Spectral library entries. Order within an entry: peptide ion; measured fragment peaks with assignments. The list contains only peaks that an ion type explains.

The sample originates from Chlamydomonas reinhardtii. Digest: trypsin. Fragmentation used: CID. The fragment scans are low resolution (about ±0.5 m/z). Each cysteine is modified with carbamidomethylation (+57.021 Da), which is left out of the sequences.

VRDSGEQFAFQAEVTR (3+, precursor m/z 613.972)
276.22	20	y2
375.37	25	y3
425.97	35	y7^2
460.42	32	b8^2
496.00	91	b9^2
504.38	59	y4
505.33	15	y4 isotope
534.94	13	y9^2
557.33	8	y5-H2O
569.49	70	b10^2
575.33	100	y5
576.33	20	y5 isotope
599.07	14	y10^2
633.25	30	b11^2
644.33	8	b6
668.82	48	b12^2
686.42	8	y6-NH3
703.36	59	y6
704.31	21	y6 isotope
733.58	57	b13^2
772.39	21	b7
782.79	31	b14^2
833.58	36	b15^2
850.42	72	y7
851.40	36	y7 isotope
891.39	7	a8
919.39	15	b8
921.48	20	y8
922.48	11	y8 isotope
990.45	32	b9
991.42	16	b9 isotope
1137.58	8	b10
Assignment confidence: confident, 99%

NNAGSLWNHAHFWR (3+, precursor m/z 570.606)
212.07	4	b2-NH3
229.17	8	b2
283.13	4	b3-NH3
300.19	8	b3
484.38	6	y7^2
508.37	2	y3
532.87	8	y13^3
539.31	2	b6-H2O
577.46	8	y8^2
633.79	8	y9^2
677.51	14	y10^2
706.04	100	y11^2
741.55	81	y12^2
768.43	3	b13^2
798.57	4	y13^2
Assignment confidence: confident, 99%

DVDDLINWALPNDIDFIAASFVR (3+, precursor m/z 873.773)
421.41	11	y3
508.36	16	y4
579.48	18	y5
650.51	30	y6
733.25	100	y13^2
763.60	16	y7
789.71	49	y14^2
855.51	66	b15^2
971.56	21	b8
972.48	16	b8 isotope
985.71	33	b17^2
1025.61	21	y9
1031.64	22	y18^2
1042.55	25	b9
1043.48	16	b9 isotope
1056.80	15	b19^2
1138.63	12	y10 or b10-NH3
1155.65	44	b10
1156.60	20	b10 isotope
Assignment confidence: confident, 99%

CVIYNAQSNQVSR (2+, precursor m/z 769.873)
232.18	12	a2
260.18	20	b2
262.28	15	y2
361.27	12	y3
373.18	33	b3
489.36	19	y4
536.29	16	b4
603.41	23	y5
640.58	18	y11^2
690.42	69	y6
691.39	27	y6 isotope
704.34	31	b6-NH3
705.34	16	b6-NH3 isotope
721.35	38	b6
722.48	15	b6 isotope
761.13	100	prec-H2O^2
818.42	53	y7
819.36	24	y7 isotope
832.36	15	b7-NH3
849.43	16	b7
889.44	44	y8
890.45	28	y8 isotope
1003.51	74	y9
1004.49	34	y9 isotope
1149.57	14	y10-NH3
1166.60	92	y10
1167.57	50	y10 isotope
1178.52	12	b10
1262.56	10	y11-NH3
1277.62	18	b11
1278.58	15	b11 isotope
1279.66	48	y11
1280.64	28	y11 isotope
1364.73	11	b12
Assignment confidence: confident, 99%

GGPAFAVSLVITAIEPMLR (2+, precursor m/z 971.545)
516.39	100	y4
517.33	15	y4 isotope
600.47	13	b7
645.45	77	y5
646.43	18	y5 isotope
758.56	72	y6
759.57	23	y6 isotope
782.52	16	b9-H2O
800.54	15	b9
829.58	73	y7
830.58	25	y7 isotope
899.61	40	b10
900.58	21	b10 isotope
913.56	12	y8-NH3
930.61	62	y8
931.63	28	y8 isotope
1012.63	35	b11
1013.60	21	b11 isotope
1043.65	69	y9
1044.64	29	y9 isotope
1113.70	47	b12
1114.64	24	b12 isotope
1142.73	58	y10
1143.82	47	y10 isotope
1166.69	42	b13-H2O
1167.68	24	b13-H2O isotope
1184.70	31	b13
1185.62	15	b13 isotope
1255.81	19	y11
1256.88	15	y11 isotope
1297.78	68	b14
1298.82	41	b14 isotope
1342.85	36	y12
1343.75	16	y12 isotope
1426.85	87	b15
1427.84	58	b15 isotope
Assignment confidence: confident, 99%

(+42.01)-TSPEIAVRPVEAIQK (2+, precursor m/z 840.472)
457.21	11	b4
459.34	21	y4
570.33	14	b5
612.56	31	y11^2
641.39	22	b6
722.52	15	b7-H2O
725.44	44	y13^2
740.52	15	b7
769.16	37	y14^2
784.51	31	y7
785.60	12	y7 isotope
831.21	35	prec-H2O^2
878.45	11	b8-H2O
896.54	43	b8
897.59	10	b8 isotope
940.64	33	y8
941.64	14	y8 isotope
1039.50	31	y9
1092.61	23	b10
1110.74	35	y10
1111.72	17	y10 isotope
1221.73	48	b11
1222.64	21	b11 isotope
1292.74	44	b12
1293.69	21	b12 isotope
1405.84	100	b13
1406.79	57	b13 isotope
1533.82	40	b14
1534.83	31	b14 isotope
Assignment confidence: confident, 99%